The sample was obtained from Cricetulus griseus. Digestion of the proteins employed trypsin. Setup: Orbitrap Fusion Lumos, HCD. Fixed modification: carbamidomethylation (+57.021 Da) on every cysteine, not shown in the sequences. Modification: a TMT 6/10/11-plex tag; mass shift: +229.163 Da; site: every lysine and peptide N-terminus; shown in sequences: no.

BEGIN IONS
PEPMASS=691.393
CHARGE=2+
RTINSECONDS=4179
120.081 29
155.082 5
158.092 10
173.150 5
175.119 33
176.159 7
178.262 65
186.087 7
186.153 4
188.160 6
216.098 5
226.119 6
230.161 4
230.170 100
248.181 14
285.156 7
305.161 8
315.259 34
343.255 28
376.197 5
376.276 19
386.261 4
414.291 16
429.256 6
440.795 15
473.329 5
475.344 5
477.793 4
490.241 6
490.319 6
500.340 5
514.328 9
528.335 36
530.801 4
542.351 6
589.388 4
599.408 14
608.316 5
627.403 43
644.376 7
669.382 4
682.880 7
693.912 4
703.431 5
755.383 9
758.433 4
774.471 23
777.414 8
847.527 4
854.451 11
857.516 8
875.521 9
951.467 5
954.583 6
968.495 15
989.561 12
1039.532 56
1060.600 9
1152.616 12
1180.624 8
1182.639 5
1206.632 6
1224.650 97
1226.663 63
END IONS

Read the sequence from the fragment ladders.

In neutral form, the 2+ precursor at m/z 691.393 has a mass of 1380.771 Da.

y ladder, read from the C-terminal end, beginning with water plus a proton (19.018):
y1 175.119: +156.101 = R
y 608.316: +433.197 = a stretch that the mass alone does not identify
y 755.383: +147.067 = F
y 854.451: +99.068 = V
y 968.495: +114.044 = N
y 1039.532: +71.037 = A
Remaining mass between the last y ion and MH+: 342.25 = L/I with the terminal +229.16

Take a proton (1.007) as the start and read the b series from the N-terminus:
b1 343.255: +342.248 = L/I with the terminal +229.16
b2 414.291: +71.036 = A
b3 528.335: +114.044 = N
b4 627.403: +99.068 = V
b5 774.471: +147.068 = F
b6 875.521: +101.050 = T
b7 989.561: +114.040 = N
b8 1060.600: +71.039 = A
Mass difference, last b ion to MH+ minus H2O: 303.17 = a gap that may be F + R (this step gives no order)

Joining the ladders at b 1060.600 and y 175.119: 147.07 = F

The peptide assignment is IANVFTNAFR, for which the calculated mass is 1380.772 Da. Note that the steps do not separate L from I.

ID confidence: 99%
Matched peaks: 120.081: Imm-F; 158.092: y1-NH3; 175.119: y1; 186.087: internal-AN; 216.098: internal-TN; 230.170: cleaved tag; 285.156: internal-ANV; 305.161: y2-NH3; 315.259: a1; 343.255: b1; 376.197: y3-NH3; 414.291: b2; 490.241: y4-NH3; 500.340: a3; 528.335: b3; 599.408: a4; 608.316: y5; 627.403: b4; 682.880: prec-NH3²⁺; 755.383: y6; 774.471: b5; 847.527: a6; 854.451: y7; 857.516: b6-H2O; 875.521: b6; 951.467: y8-NH3; 968.495: y8; 989.561: b7; 1039.532: y9; 1060.600: b8